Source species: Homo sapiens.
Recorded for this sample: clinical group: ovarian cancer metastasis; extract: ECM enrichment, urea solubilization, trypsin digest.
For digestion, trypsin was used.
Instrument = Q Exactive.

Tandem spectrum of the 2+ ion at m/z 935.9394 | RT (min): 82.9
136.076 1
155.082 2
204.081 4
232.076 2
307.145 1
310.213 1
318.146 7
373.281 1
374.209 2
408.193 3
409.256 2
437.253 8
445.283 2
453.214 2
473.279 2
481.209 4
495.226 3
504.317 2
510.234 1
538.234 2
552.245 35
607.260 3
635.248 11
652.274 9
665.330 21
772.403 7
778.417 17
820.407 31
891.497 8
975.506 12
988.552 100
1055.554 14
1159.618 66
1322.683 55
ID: C[+57.0215]APGYYGNPLLIGSTC[+57.0215]K
Probability correct: 90%
Runners-up: none
Elemental formula: C82H127N21O25S2 | Theoretical neutral mass: 1869.8753 Da | Mass error: -5.9 ppm | Bond coverage: 11 of 16 | Source protein: Laminin subunit alpha-4 (LAMA4, Q16363) | Residues: 169-185 | Species: Homo sapiens
Peak assignments:
| m/z | ion |
|---|---|
| 307.145 | y2 |
| 408.193 | y3 |
| 495.226 | y4 |
| 552.245 | y5 |
| 665.330 | y6 |
| 778.417 | y7 |
| 891.497 | y8 |
| 988.552 | y9 |
| 1159.618 | y11 |
| 1322.683 | y12 |
| 820.407 | y15++ |
| 232.076 | b2 |
| 437.253 | y8-H2O++ |
| 204.081 | a2 |
| 155.082 | int PG |
| 318.146 | int PGY |
| 481.209 | int PGYY |
| 538.234 | int PGYYG |
| 652.274 | int PGYYGN |
| 136.076 | Y immonium |